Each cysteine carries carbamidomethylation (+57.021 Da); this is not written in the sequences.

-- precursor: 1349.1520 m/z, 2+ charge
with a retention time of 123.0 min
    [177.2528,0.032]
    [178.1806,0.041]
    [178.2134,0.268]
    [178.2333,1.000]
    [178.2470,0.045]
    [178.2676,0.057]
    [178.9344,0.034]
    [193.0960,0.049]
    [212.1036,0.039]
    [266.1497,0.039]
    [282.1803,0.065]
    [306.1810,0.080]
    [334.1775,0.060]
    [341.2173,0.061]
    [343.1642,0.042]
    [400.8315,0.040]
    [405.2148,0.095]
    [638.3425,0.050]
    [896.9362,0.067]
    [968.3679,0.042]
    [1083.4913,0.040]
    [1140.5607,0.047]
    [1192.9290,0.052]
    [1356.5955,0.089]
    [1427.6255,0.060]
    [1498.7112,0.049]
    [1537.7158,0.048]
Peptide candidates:
1. VTVLAGNPNFWAAGCEDGSLQVYTK: 0.60
2. other: 0.40
Observed mass: 2696.289 Da
Annotation:
1356.5955,y12
282.1803,b3-H2O
1427.6255,y13
638.3425,y5
1498.7112,y14

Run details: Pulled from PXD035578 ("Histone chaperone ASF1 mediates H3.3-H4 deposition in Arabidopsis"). This one is from Arabidopsis thaliana. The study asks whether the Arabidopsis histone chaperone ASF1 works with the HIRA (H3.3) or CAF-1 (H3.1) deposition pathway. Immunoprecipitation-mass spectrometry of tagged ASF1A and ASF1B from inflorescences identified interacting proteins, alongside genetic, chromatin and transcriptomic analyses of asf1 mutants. Sample details: strain: Col-0; method: IP-MS, 140 min gradient, Orbitrap. Peptides were generated by digestion with trypsin. The fragments were produced by HCD.